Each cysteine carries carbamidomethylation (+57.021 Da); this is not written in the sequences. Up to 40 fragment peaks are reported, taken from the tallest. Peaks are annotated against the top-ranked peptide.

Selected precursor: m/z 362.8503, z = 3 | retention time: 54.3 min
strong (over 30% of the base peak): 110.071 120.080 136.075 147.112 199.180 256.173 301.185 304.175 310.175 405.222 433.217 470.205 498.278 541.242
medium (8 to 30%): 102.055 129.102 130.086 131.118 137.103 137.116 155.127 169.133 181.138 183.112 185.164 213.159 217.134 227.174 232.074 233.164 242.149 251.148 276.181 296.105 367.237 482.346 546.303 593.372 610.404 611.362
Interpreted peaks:
147.112  y1
310.175  y2
470.205  y3
541.242  y4
304.175  b2
433.217  b3
546.303  b4
129.102  y1-H2O
130.086  y1-NH3
276.181  a2
405.222  a3
232.074  int. AC
102.055  imm(E)
120.080  imm(F)
136.075  imm(Y)
Interpretation: RFEIACYK
Estimated confidence: 0.99
PTMs: only the fixed ones | Chemical formula: C49H75N13O13S | Calculated monoisotopic mass: 1085.5328 Da | Intensity explained: 54% | Bonds covered: 6 of 7 | Source protein: Ribosome maturation protein SBDS (SBDS, Q9Y3A5) | Residues: 26-33 | Organism: Homo sapiens

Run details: The sample was taken from Homo sapiens. Experimental condition: material: cultured cells; method: SILAC triplex (light, medium, heavy), Q Exactive HCD DDA; mixed cell types: embryonic stem cells, embryonic stem cell-derived MSC, bone marrow-derived MSC; extract: cytosolic protein fraction; fraction: 12. Digestion of the proteins employed trypsin. Which fragmentation method? HCD.